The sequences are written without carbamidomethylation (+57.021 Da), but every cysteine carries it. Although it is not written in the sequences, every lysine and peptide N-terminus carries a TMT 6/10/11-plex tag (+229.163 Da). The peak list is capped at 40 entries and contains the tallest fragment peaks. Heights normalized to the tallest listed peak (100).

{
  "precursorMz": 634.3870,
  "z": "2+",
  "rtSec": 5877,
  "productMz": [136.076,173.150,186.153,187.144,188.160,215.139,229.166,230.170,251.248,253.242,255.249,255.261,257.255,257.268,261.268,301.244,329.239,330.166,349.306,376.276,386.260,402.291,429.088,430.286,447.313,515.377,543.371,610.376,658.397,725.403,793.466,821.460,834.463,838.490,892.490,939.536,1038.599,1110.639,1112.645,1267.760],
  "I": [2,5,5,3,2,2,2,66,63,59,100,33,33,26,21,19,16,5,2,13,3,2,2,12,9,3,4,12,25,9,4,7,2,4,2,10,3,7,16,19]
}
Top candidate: VTLDYAK
Probability: 99%
Modifications: only the fixed ones
Calculated mass: 1266.7589 Da
Mass error: +0.4 ppm
Share of listed intensity explained: 38%
Bonds covered: 6 of 6
Protein match: Nucleolin (A0A3Q2CX89)
Protein's organism: Cyprinodon variegatus
Observed mass: 1266.759 Da
Residues the ladder does not order: none
Peak labels: 136.076: imm Y, 230.170: tag ion, 301.244: a1, 329.239: b1, 330.166: internal TLD, 376.276: y1, 402.291: a2, 430.286: b2, 447.313: y2, 515.377: a3, 543.371: b3, 610.376: y3, 658.397: b4, 725.403: y4, 793.466: a5, 821.460: b5, 838.490: y5, 892.490: b6, 939.536: y6, 1267.760: parent

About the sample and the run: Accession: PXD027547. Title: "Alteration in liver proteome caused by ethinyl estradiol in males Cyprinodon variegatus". The analysed material came from Cyprinodon variegatus. Sample details: run type: fraction series; material: liver; sex: male; TMT mix: 5 ethinyl estradiol 100 ng/L pools and 5 solvent control (DMSO) pools; time: 7 days exposure. The proteins underwent trypsin digestion. The measurements were made on LTQ Orbitrap Elite.